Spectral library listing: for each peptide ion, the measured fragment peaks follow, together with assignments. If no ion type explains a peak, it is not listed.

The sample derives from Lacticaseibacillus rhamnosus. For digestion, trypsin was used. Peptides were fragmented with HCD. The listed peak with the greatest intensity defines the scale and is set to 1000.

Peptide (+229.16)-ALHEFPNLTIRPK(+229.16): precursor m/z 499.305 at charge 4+
[
110.071 | 360 <H immonium>
276.179 | 490 <b3²⁺>
340.700 | 258 <b4²⁺>
386.293 | 95 <a2>
414.292 | 266 <b2>
473.328 | 163 <y2>
535.848 | 277 <y7²⁺>
551.353 | 121 <b3>
584.374 | 1000 <y8²⁺>
657.908 | 102 <y9²⁺>
680.391 | 95 <b4>
]
Estimated confidence: 0.99

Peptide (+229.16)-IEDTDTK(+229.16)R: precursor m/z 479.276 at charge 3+
[
112.087 | 41 <R-NH3 immonium>
158.092 | 40 <y1-NH3>
175.119 | 259 <y1>
217.081 | 23 <int(DT)>
230.170 | 250 <tag ion>
266.692 | 26 <y2²⁺>
308.210 | 29 <y3-H2O²⁺>
308.702 | 26 <y3-NH3²⁺>
315.258 | 51 <a1>
317.216 | 955 <y3²⁺>
343.254 | 84 <b1>
374.730 | 26 <y4²⁺>
416.249 | 34 <y5-H2O²⁺>
425.253 | 1000 <y5²⁺>
459.312 | 46 <int(TK(+229.16))>
472.296 | 124 <b2>
473.273 | 70 <prec-H2O³⁺>
482.768 | 80 <y6²⁺>
515.347 | 88 <y2-NH3>
547.289 | 90 <y7²⁺>
587.324 | 495 <b3>
616.396 | 32 <y3-NH3>
670.360 | 26 <b4-H2O>
688.370 | 43 <b4>
731.419 | 40 <y4-NH3>
803.399 | 363 <b5>
]
Estimated confidence: 0.99

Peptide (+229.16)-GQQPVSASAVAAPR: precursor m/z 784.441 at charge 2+
[
175.118 | 141 <y1>
230.171 | 440 <tag ion>
255.145 | 381 <y2-NH3>
272.171 | 200 <y2>
287.192 | 298 <b1>
326.183 | 170 <y3-NH3>
415.251 | 354 <b2>
515.315 | 315 <a3>
543.309 | 1000 <b3>
739.429 | 182 <b5>
775.936 | 314 <prec-NH3²⁺>
829.455 | 160 <y9>
1025.570 | 870 <y11>
1055.571 | 183 <b9>
1153.631 | 157 <y12>
1154.646 | 253 <b10>
1225.682 | 173 <b11>
1296.707 | 210 <b12>
]
Estimated confidence: 0.99